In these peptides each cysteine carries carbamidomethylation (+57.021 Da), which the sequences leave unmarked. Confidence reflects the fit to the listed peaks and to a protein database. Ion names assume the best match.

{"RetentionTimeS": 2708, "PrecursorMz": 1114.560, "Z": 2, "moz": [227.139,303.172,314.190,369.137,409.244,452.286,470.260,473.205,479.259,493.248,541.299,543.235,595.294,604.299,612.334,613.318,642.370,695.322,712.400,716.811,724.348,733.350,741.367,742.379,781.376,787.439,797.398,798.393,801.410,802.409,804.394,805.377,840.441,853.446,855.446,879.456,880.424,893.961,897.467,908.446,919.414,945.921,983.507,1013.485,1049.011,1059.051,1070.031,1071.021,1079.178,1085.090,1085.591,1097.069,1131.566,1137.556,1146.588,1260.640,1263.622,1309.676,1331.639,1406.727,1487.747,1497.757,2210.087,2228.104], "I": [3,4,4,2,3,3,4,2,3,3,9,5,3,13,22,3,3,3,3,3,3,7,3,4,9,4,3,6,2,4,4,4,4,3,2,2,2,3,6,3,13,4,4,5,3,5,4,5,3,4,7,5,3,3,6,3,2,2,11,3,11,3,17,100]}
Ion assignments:
303.172: y2 +QR
604.299: y5 +TEA
733.350: y6 +E
804.394: y7 +A
919.414: y8 +D
1331.639: y12
1487.747: y14 +GV
908.446: y17^2+ +QAE
541.299: b5
612.334: b6 +A
741.367: b7 +E
798.393: b8 +G
897.467: b9 +V
1309.676: b13
1049.011: y20-H2O^2+
724.348: b7-NH3
781.376: b8-NH3
879.456: b9-H2O
880.424: b9-NH3
1406.727: b14-H2O
2228.104: p
Leading candidate: LDLAQAEGVADLIDAETEAQR
Chance of being right: 99%
Molecular formula: C93H154N26O37 | Backbone bonds with an ion: 11 of 20 | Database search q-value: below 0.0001 | Protein's organism: Caulobacter vibrioides | Observed mass: 2227.105 Da | Residues the ladder does not order: L1-A4, A10-I13, T17-A19, Q20-R21

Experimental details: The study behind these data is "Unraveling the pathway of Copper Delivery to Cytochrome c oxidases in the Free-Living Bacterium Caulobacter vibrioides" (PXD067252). The material is from Caulobacter vibrioides NA1000. The sample: strain: NA1000; material: whole cells. Proteolytic enzyme: trypsin. Mass spectrometer used: timsTOF Pro.